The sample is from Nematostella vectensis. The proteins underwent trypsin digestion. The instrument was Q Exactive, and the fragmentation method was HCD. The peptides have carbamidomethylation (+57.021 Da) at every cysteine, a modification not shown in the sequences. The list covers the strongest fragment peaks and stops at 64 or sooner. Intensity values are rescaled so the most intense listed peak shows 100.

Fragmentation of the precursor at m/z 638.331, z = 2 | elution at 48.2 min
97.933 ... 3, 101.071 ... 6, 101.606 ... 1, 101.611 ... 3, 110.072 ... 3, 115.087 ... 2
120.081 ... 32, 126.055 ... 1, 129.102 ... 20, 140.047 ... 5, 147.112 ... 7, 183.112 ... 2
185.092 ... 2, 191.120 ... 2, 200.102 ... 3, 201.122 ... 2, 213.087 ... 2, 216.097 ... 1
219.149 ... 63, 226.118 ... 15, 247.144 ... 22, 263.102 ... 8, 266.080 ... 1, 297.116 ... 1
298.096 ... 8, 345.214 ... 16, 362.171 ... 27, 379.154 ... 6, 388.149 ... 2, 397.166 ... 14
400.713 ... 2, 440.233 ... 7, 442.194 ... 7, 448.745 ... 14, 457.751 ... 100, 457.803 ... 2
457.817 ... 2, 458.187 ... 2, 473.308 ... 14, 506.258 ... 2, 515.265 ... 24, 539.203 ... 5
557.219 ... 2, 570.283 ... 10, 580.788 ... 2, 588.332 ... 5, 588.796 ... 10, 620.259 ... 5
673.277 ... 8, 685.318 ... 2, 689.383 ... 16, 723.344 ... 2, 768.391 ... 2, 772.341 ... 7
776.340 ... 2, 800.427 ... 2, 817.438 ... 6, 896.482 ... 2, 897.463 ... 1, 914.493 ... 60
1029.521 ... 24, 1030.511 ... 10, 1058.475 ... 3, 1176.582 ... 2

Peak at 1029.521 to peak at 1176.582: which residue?
The distance between the peaks is 147.061, which fits the residue mass of phenylalanine (F), 147.068.

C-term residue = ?
That is lysine (K).

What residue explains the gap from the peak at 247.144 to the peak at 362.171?
A gap of 115.027 fits aspartate (D), residue mass 115.027.

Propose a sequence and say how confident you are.
1. VFDPQTDKPTK, probability 99%

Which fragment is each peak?
m/z 101.071: Q immonium
m/z 120.081: F immonium
m/z 129.102: y1-18
m/z 147.112: y1
m/z 185.092: int. DP-28
m/z 213.087: int. DP
m/z 219.149: a2
m/z 226.118: int. PQ
m/z 247.144: b2
m/z 263.102: int. FD
m/z 345.214: y3
m/z 362.171: b3
m/z 400.713: y7-17(2+)
m/z 442.194: int. DPQT
m/z 448.745: y8-18(2+)
m/z 457.751: y8(2+)
m/z 473.308: y4
m/z 506.258: y9-18(2+)
m/z 515.265: y9(2+)
m/z 588.332: y5
m/z 588.796: y10(2+)
m/z 689.383: y6
m/z 817.438: y7
m/z 896.482: y8-18
m/z 897.463: y8-17
m/z 914.493: y8
m/z 1029.521: y9
m/z 1176.582: y10

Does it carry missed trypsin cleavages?
None were missed.

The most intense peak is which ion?
m/z 457.751 is due to y8(2+), that is, the last 8 residues (PQTDKPTK), charge 2+.